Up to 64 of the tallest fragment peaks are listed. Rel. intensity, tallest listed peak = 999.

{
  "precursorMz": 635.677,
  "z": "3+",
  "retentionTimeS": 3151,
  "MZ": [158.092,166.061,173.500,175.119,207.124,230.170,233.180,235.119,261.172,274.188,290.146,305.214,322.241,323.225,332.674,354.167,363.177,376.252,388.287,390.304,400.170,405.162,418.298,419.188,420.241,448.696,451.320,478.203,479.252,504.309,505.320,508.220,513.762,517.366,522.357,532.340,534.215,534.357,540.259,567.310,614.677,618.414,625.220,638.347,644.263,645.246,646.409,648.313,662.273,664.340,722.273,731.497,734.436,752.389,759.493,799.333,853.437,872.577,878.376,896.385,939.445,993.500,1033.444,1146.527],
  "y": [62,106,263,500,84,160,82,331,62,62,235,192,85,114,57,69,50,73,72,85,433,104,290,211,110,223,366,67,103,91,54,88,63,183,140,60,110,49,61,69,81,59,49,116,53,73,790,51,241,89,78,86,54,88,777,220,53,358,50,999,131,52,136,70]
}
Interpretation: (tmtpro)-LVELIHPHQDEDR
Est. probability: 99%
PTMs: a TMTpro tag on the N-terminus
Formula: C77[13C]7H134N22[15N]2O26
Calculated mass: 1904.0077 Da
Intensity explained: 69%
From protein: Protein phosphatase 6, regulatory subunit 2 (Ppp6r2, A0A0G2JV49)
Position in protein: 195-207
Species: Rattus norvegicus
Precursor neutral mass: 1904.009 Da
Order taken from the database: none
Fragment annotation: {"158.092": "y1-NH3", "175.119": "y1", "207.124": "int(HP-CO)", "235.119": "int(HP)", "290.146": "y2", "305.214": "whole tag", "363.177": "int(PHQ)", "390.304": "a1", "400.170": "y6++", "418.298": "b1", "419.188": "y3", "448.696": "y7++", "478.203": "int(PHQD)", "505.320": "b6++", "508.220": "y8-H2O++", "517.366": "b2", "534.215": "y4", "618.414": "a3", "644.263": "y5-H2O", "645.246": "y5-NH3", "646.409": "b3", "662.273": "y5", "722.273": "int(PHQDED)", "731.497": "a4", "759.493": "b4", "799.333": "y6", "872.577": "b5", "878.376": "y7-H2O", "896.385": "y7", "1033.444": "y8", "1146.527": "y9"}

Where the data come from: Sampled organism(s): Rattus norvegicus. The sample was digested using trypsin. Precursors were fragmented using HCD; instrument: Orbitrap Fusion.